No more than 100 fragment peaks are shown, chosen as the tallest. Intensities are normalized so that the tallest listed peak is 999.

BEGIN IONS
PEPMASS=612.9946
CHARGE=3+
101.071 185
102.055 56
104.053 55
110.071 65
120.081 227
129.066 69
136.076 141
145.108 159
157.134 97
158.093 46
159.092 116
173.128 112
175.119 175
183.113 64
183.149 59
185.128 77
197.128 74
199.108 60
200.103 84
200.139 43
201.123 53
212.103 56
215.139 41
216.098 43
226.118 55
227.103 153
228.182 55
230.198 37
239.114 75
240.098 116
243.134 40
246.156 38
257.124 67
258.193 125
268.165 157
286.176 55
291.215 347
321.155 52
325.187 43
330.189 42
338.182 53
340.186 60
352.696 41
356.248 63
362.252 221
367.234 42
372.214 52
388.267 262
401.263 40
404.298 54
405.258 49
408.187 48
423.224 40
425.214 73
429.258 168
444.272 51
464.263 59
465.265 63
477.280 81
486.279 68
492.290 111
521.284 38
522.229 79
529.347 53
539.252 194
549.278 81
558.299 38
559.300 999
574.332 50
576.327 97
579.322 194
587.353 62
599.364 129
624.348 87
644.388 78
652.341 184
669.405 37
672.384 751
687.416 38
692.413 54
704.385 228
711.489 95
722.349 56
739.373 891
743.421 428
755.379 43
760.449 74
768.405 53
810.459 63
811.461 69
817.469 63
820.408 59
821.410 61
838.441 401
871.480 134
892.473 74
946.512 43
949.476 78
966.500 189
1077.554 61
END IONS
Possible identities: {"(+144.10)-IWDLAQQVSLNSYR": "secure, 99%"}
PTMs: an iTRAQ 4-plex tag on the N-terminus
Molecular formula: C80[13C]3H129N22[15N]O24
Mass error: -1.7 ppm
Matched intensity: 54%
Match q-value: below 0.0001
Species: Mus musculus
Precursor neutral mass: 1835.962 Da
Order not fixed by the main ion series: none
Annotated peaks: Q immonium = 101.071, Y immonium = 136.076, intact tag = 145.108, internal LA-CO = 157.134, y1-NH3+ = 158.093, W immonium = 159.092, internal SL-CO = 173.128, y1+ = 175.119, internal SL-H2O = 183.113, internal LA = 185.128, internal AQ = 200.103, internal SL = 201.123, a1+ = 230.198, internal QQ = 257.124, b1+ = 258.193, y2-NH3+ = 321.155, y2+ = 338.182, y3-NH3+ = 408.187, y3+ = 425.214, b2+ = 444.272, y4-NH3+ = 522.229, y4+ = 539.252, b3+ = 559.300, a4+ = 644.388, y5+ = 652.341, b4+ = 672.384, y6-NH3+ = 722.349, y6+ = 739.373, b5+ = 743.421, y7-NH3+ = 821.410, y7+ = 838.441, b6+ = 871.480, y8-NH3+ = 949.476, y8+ = 966.500

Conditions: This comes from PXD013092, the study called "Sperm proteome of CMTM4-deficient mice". Organism: Mus musculus. The sample: material: sperm; itraq mix: Cmtm4 knockout and wild type. Protease for the digest: trypsin. Mass spectrometer used: Q Exactive.